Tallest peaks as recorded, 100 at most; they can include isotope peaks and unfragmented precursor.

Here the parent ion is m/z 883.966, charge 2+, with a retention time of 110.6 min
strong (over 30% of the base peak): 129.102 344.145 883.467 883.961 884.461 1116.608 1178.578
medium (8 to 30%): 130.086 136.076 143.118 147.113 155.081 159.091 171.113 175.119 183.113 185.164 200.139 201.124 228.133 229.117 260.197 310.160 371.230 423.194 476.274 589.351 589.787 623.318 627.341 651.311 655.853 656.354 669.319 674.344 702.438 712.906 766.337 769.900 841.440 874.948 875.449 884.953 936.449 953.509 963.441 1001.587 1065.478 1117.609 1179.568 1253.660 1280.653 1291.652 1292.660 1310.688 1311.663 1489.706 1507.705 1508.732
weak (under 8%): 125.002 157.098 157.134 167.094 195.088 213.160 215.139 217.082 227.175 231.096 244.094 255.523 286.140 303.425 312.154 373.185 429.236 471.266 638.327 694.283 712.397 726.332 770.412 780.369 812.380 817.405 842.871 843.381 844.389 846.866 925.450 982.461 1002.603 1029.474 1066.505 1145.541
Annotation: {"129.10": "y1-H2O", "130.09": "y1-NH3", "143.12": "internal-IG-CO", "147.11": "y1", "167.09": "internal-GH-CO", "171.11": "internal-IG", "195.09": "internal-GH", "201.12": "a2", "217.08": "internal-SE", "227.18": "internal-LI", "229.12": "b2", "260.20": "y2", "286.14": "internal-DIG", "344.15": "b3", "371.23": "y3-H2O", "476.27": "y4", "589.35": "y5", "589.79": "b11++", "623.32": "a6", "627.34": "y11++", "651.31": "b6", "655.85": "y12++", "656.35": "y12++ 13C", "702.44": "y6", "712.40": "y13++", "766.34": "b7", "769.90": "y14++", "874.95": "precursor-H2O++", "875.45": "precursor-H2O++ 13C", "883.96": "precursor++", "884.46": "precursor++ 13C", "936.45": "b9", "1001.59": "y9", "1065.48": "b10", "1116.61": "y10", "1117.61": "y10 13C", "1178.58": "b11", "1253.66": "y11", "1291.65": "b12", "1292.66": "b12 13C", "1310.69": "y12", "1489.71": "b14-H2O", "1507.71": "b14"}
Best match: LDDIGHN(+0.98)GLELISEIK
P(correct): 99%
Chemical formula: C77H127N19O28 | Explained intensity: 65% | Bonds covered: 12 of 15 | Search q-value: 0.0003 | Protein: Probable transaldolase (tal, A0ABM5M2D4) | Location: 134-149 | Organism: Bacillus atrophaeus | Precursor neutral mass: 1765.917 Da | Order taken from the database: L1-D2, G8-L9, S13-E14

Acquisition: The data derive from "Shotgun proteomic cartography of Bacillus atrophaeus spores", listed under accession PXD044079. Sample source (organism): Bacillus atrophaeus ATCC 9372. Recorded for this sample: strain: ATCC 9372; material: spores; extract: SDS-PAGE single band, trypsin digest. The peptides come from proteins digested with trypsin. Mass spectrometer used: Q Exactive HF.